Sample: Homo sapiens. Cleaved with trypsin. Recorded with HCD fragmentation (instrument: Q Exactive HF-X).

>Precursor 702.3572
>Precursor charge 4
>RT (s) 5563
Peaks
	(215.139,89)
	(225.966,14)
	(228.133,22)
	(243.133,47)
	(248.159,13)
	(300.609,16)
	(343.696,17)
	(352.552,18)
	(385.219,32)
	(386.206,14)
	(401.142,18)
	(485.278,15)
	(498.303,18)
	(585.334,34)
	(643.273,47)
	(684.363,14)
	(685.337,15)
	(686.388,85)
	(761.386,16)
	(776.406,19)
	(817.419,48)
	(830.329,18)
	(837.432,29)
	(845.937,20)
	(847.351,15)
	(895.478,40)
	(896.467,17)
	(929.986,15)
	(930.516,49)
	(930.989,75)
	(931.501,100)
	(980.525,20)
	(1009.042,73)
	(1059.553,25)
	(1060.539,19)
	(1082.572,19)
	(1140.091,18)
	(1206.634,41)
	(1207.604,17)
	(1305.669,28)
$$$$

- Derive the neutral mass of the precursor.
  2805.400 Da, which is the difference m/z − 1.00728 multiplied by 4.

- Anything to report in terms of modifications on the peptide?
  No.

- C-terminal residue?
  Lysine, i.e. K.

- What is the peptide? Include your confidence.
  IEDGNNFGVAVQEKVFELMTSLHTK
Certainty: 0.99
Next best: none in contention

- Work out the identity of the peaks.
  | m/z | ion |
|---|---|
| 215.139 | a2 |
| 228.133 | internal VQ |
| 243.133 | b2 |
| 248.159 | y2 |
| 343.696 | y6++ |
| 385.219 | y3 |
| 386.206 | internal QEK |
| 401.142 | internal DGNN |
| 498.303 | y4 |
| 585.334 | y5 |
| 643.273 | b6 |
| 686.388 | y6 |
| 817.419 | y7 |
| 830.329 | b8-NH3 |
| 837.432 | y14-NH3++ |
| 845.937 | y14++ |
| 847.351 | b8 |
| 895.478 | y15++ |
| 930.516 | y8 |
| 930.989 | y16++ |
| 980.525 | y17++ |
| 1009.042 | y18++ |
| 1059.553 | y9 |
| 1082.572 | y19++ |
| 1206.634 | y10 |
| 1305.669 | y11 |

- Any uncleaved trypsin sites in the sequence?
  1, C-terminal to K14.

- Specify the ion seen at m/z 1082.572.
  The peak at m/z 1082.572 belongs to y19++, i.e. the last 19 residues (FGVAVQEKVFELMTSLHTK), charge 2+.

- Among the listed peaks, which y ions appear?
  y2, y3, y4, y5, y6, y7, y8, y9, y10, y11, y14, y15, y16, y17, y18 and y19.